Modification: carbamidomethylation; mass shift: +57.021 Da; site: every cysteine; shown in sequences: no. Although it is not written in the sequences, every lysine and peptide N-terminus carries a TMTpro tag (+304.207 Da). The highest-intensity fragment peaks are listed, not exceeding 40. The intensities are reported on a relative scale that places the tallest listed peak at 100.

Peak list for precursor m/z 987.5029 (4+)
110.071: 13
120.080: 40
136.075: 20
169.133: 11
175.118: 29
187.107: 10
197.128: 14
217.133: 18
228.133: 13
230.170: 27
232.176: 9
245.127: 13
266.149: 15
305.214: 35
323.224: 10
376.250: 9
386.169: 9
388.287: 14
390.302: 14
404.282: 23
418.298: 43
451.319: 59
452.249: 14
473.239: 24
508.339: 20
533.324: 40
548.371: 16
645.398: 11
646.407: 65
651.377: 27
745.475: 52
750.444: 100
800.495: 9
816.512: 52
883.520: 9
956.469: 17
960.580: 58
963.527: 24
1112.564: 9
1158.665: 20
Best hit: VEIVAINDPFIDLNYMVYM(ox)FQYDSTHGK
Match confidence: 50%
Other possibilities: VEIVAINDPFIDLNYM(ox)VYMFQYDSTHGK 40%
Too few site-determining ions to place the modification firmly.
Precursor neutral mass: 3945.982 Da
Fragment ions, assuming the first: b(3) at 646.41, y(1) at 451.32, b(5) at 816.51, b(4) at 745.48, b(2) at 533.32, imm(F) at 120.08, tag ion at 305.21, int. DPFI at 473.24, b(1) at 404.28, imm(Y) at 136.08, y(2) at 508.34, b(8) at 1158.67, int. PF-28 at 217.13, imm(H) at 110.07, int. PF at 245.13, int. IN at 228.13, y(3) at 645.40

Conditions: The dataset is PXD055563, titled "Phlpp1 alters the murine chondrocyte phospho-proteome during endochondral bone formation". The biological source of the sample is Mus musculus. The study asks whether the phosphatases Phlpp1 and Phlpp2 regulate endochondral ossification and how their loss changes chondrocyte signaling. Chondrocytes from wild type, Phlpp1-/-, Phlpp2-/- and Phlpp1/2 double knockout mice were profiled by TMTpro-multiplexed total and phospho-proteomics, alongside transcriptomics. Experimental condition: material: chondrocytes; extract: total protein (unenriched); fraction: 11. enzyme=trypsin. The spectra were recorded on Orbitrap Fusion Lumos.